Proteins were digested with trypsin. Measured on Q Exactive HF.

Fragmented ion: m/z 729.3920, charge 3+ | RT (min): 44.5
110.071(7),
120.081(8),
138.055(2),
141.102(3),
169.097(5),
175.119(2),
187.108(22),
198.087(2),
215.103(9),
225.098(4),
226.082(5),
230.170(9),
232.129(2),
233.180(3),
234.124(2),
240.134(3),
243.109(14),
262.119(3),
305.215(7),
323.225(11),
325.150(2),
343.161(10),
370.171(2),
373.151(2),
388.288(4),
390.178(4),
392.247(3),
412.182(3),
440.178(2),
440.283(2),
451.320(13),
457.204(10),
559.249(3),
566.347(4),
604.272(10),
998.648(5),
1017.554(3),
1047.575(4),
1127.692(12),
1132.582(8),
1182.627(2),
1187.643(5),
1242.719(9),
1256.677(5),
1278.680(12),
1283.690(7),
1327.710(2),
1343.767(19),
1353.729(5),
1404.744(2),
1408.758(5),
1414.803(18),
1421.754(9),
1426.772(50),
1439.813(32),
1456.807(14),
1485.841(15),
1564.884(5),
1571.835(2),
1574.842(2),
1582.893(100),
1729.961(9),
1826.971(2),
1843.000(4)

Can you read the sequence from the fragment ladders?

The precursor appears at m/z 729.3920 with charge 3+; its neutral mass is 2185.154 Da.

y series from the C-terminal end, starting value H2O + H+ (19.018):
y1 451.320: +432.302 = K(+304.21)
y2 566.347: +115.027 = D
y3 998.648: +432.301 = K(+304.21)
y4 1127.692: +129.044 = E
y5 1242.719: +115.027 = D
y6 1343.767: +101.048 = T
y7 1414.803: +71.036 = A
y8 1485.841: +71.038 = A
y9 1582.893: +97.052 = P
y10 1729.961: +147.068 = F
The gap from the last y ion to the whole peptide (MH+) is 456.20, which corresponds to residues not identified by this step

Here is the b series, read from the N-terminus and starting from a proton (1.007):
b2 215.103: +214.096 = a mass that would fit D + V
b3 343.161: +128.058 = Q
b4 457.204: +114.043 = N
b5 604.272: +147.068 = F

That gives (214.096 Da)QNFPAATDEK(+304.21)DK(+304.21); these steps do not settle the rest.

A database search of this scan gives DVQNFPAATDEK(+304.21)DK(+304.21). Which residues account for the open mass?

DV accounts for the 214.096 gap (calc. 214.095).
Total: 2185.151 Da calculated, 2185.154 Da from the precursor.

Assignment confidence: almost certain
Fragment assignments: F immonium at 120.08, int PA-CO at 141.10, int PA at 169.10, a2 at 187.11, b2 at 215.10, int NF-CO at 234.12, int PAA at 240.13, int QN at 243.11, int NF at 262.12, cleaved tag at 305.22, b3-H2O at 325.15, b3 at 343.16, int QNF at 390.18, b4-NH3 at 440.18, y1 at 451.32, b4 at 457.20, y2 at 566.35, b5 at 604.27, y3 at 998.65, y4 at 1127.69, y5 at 1242.72, y6 at 1343.77, y7 at 1414.80, y8 at 1485.84, y9-H2O at 1564.88, y9 at 1582.89, y10 at 1729.96, y11-NH3 at 1826.97